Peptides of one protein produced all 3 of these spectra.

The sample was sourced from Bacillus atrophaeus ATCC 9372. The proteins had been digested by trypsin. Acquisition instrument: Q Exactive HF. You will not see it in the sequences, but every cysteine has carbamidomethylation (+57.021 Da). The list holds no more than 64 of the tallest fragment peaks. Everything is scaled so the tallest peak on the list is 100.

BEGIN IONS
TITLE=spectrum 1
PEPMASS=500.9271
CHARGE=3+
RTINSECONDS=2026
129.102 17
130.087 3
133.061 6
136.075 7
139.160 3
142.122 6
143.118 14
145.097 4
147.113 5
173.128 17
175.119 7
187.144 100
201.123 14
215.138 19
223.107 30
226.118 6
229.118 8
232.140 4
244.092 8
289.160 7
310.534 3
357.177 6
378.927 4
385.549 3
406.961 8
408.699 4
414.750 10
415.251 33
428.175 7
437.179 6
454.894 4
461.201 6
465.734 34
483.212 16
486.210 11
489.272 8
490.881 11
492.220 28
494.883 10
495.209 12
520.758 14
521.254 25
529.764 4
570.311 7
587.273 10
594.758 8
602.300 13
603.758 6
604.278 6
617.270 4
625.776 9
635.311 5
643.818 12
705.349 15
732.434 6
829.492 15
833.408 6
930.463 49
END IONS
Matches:
1. TIIDQPQTDEKGR (high, 99%)
Labelled peaks:
y1	175.119
a2	187.144
ID-CO internal	201.123
b2	215.138
QP internal	226.118
ID internal	229.118
y2	232.140
DQ internal	244.092
IDQ internal	357.177
y7-NH3²⁺	408.699
y8²⁺	465.734
y4	489.272
y9-H2O²⁺	520.758
y9-NH3²⁺	521.254
y9²⁺	529.764
y10²⁺	587.273
b11²⁺	635.311
y11²⁺	643.818
y6	705.349
y7	833.408
y8	930.463

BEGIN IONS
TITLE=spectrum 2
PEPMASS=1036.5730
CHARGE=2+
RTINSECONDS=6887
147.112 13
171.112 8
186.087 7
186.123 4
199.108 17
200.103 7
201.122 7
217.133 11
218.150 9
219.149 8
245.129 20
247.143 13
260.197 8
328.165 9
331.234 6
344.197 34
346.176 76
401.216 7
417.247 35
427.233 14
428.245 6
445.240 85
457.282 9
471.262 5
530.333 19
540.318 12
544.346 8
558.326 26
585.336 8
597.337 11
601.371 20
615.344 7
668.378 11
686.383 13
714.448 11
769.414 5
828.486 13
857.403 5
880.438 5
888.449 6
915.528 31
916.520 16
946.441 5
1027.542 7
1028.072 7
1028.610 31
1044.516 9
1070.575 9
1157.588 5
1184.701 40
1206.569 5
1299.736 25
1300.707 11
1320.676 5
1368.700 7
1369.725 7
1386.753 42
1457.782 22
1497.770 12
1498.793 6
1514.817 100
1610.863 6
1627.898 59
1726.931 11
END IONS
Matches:
1. TPFVIGASDGVLSNLGVNAIK (high, 99%)
Labelled peaks:
y1	147.112
a2	171.112
NA internal	186.087
b2	199.108
LS internal	201.122
PF-CO internal	217.133
FV-CO internal	219.149
PF internal	245.129
FV internal	247.143
y2	260.197
b3-H2O	328.165
y3	331.234
PFV internal	344.197
b3	346.176
a4	417.247
b4-H2O	427.233
y4-NH3	428.245
b4	445.240
PFVI internal	457.282
a5	530.333
b5-H2O	540.318
y5	544.346
b5	558.326
PFVIGA internal	585.336
b6-H2O	597.337
y6	601.371
b6	615.344
b7-H2O	668.378
b7	686.383
y7	714.448
y8	828.486
b9	888.449
y9	915.528
prec-NH3²⁺	1028.072
y10	1028.610
b11	1044.516
y12	1184.701
y13	1299.736
y14-NH3	1369.725
y14	1386.753
y15	1457.782
y16-NH3	1497.770
y16	1514.817
b17-NH3	1610.863
b17	1627.898

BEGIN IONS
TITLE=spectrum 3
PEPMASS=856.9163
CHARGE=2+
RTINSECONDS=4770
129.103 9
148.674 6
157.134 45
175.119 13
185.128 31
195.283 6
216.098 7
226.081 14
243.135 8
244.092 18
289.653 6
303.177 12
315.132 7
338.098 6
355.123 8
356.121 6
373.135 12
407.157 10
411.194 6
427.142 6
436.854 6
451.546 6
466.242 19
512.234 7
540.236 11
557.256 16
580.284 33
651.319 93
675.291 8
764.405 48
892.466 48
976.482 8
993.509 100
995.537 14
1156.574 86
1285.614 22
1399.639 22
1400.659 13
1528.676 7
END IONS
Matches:
1. ALENEYTQIANYQR (high, 99%)
Labelled peaks:
a2	157.134
y1	175.119
b2	185.128
EN-CO internal	216.098
EN-H2O internal	226.081
LE internal	243.135
EN internal	244.092
y2	303.177
ENE-H2O internal	355.123
ENE internal	373.135
NEY internal	407.157
y3	466.242
b5-NH3	540.236
b5	557.256
y4	580.284
y5	651.319
y6	764.405
y7	892.466
y8-NH3	976.482
y8	993.509
y9	1156.574
y10	1285.614

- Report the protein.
  Gluconate kinase (BATR1942_18015, A0ABN3ZFA5).

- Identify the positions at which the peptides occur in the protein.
  TPFVIGASDGVLSNLGVNAIK (231-251), TIIDQPQTDEKGR (267-279), ALENEYTQIANYQR (494-507).

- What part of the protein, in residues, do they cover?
  covered=48; length=513 residues; coverage=9%